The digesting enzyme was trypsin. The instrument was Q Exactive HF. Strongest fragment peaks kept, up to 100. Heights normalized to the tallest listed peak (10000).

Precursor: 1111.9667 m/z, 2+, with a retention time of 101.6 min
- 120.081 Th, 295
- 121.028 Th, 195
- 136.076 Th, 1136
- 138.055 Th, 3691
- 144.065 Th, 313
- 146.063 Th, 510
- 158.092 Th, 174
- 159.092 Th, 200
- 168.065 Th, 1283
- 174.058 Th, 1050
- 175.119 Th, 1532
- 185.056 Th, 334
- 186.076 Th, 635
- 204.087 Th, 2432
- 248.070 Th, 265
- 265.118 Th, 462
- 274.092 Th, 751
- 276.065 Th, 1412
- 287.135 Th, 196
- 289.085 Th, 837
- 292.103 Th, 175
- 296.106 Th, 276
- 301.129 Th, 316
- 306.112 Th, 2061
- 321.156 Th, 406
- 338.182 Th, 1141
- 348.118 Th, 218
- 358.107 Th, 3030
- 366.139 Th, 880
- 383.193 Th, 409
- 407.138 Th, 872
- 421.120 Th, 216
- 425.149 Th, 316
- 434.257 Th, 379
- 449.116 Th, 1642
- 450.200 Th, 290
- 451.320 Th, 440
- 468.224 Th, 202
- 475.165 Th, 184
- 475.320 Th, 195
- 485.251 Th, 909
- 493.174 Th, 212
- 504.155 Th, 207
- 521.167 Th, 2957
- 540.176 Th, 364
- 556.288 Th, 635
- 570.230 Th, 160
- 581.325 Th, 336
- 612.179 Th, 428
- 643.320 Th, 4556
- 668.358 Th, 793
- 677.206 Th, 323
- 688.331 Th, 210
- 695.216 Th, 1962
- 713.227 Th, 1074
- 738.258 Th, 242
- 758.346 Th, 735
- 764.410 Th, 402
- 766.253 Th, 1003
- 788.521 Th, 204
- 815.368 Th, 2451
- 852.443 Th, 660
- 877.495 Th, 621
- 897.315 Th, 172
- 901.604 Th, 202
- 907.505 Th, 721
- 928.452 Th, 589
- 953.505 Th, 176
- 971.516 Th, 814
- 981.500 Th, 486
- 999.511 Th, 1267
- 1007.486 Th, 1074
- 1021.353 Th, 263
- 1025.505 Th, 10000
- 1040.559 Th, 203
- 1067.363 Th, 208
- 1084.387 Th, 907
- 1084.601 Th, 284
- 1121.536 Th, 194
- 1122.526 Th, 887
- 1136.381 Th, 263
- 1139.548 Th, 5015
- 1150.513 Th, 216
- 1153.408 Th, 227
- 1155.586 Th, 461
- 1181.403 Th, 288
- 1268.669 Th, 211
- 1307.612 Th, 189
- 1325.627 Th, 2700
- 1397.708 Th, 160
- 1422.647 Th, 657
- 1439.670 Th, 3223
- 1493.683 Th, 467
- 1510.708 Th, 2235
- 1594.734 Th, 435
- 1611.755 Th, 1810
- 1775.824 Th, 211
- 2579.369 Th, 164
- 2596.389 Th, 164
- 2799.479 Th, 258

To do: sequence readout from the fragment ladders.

The precursor has m/z 1111.9667 and charge 2+, which gives a neutral mass of 2221.919 Da.

Take water plus a proton (19.018) as the start and read the y series from the C-terminus:
y1 175.119: +156.101 = R
y2 338.182: +163.063 = Y
y3 485.251: +147.069 = F
y4 556.288: +71.037 = A
y5 643.320: +87.032 = S
y6 758.346: +115.026 = D
y7 815.368: +57.022 = G
y8 928.452: +113.084 = L/I
y9 1025.505: +97.053 = P
y10 1139.548: +114.043 = N
y11 1325.627: +186.079 = W
y12 1439.670: +114.043 = N
y13 1510.708: +71.038 = A
y14 1611.755: +101.047 = T
MH+ minus the last y ion: 611.17 = unidentified residues

Reading the b ions from the N-terminus, with a proton (1.007) as the start:
b1 174.058: +173.051 = M with the terminal +42.01
b2 289.085: +115.027 = D
b3 449.116: +160.031 = C(+57.02)
b4 612.179: +163.063 = Y
b5 713.227: +101.048 = T
b ion 1084.387: +371.160 = unidentified residues

This spectrum was matched to [Acetyl]-MDC[Carbamidomethyl]YTANWNPLGDSAFYR, which has a computed mass of 2221.920 Da. These steps cannot tell L from I.

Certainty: 0.99
Peaks accounted for: imm. F (120.081) | imm. Y (136.076) | a1 (146.063) | y1-NH3 (158.092) | imm. W (159.092) | b1 (174.058) | y1 (175.119) | int. DC[Carbamidomethyl]-CO (248.070) | int. YT (265.118) | int. DC[Carbamidomethyl] (276.065) | int. TAN (287.135) | b2 (289.085) | int. NW (301.129) | y2-NH3 (321.156) | y2 (338.182) | int. PLGD (383.193) | int. C[Carbamidomethyl]YT-H2O (407.138) | a3 (421.120) | int. C[Carbamidomethyl]YT (425.149) | b3 (449.116) | int. YTAN (450.200) | y3-NH3 (468.224) | y3 (485.251) | int. DC[Carbamidomethyl]YT (540.176) | y4 (556.288) | b4 (612.179) | y5 (643.320) | b5-H2O (695.216) | b5 (713.227) | y6 (758.346) | b6-H2O (766.253) | y7 (815.368) | y8 (928.452) | y9-H2O (1007.486) | y9 (1025.505) | b8-NH3 (1067.363) | b8 (1084.387) | y10-H2O (1121.536) | y10-NH3 (1122.526) | y10 (1139.548) | b9-NH3 (1181.403) | y11-H2O (1307.612) | y11 (1325.627) | y12-NH3 (1422.647) | y12 (1439.670) | y13-NH3 (1493.683) | y13 (1510.708) | y14-NH3 (1594.734) | y14 (1611.755)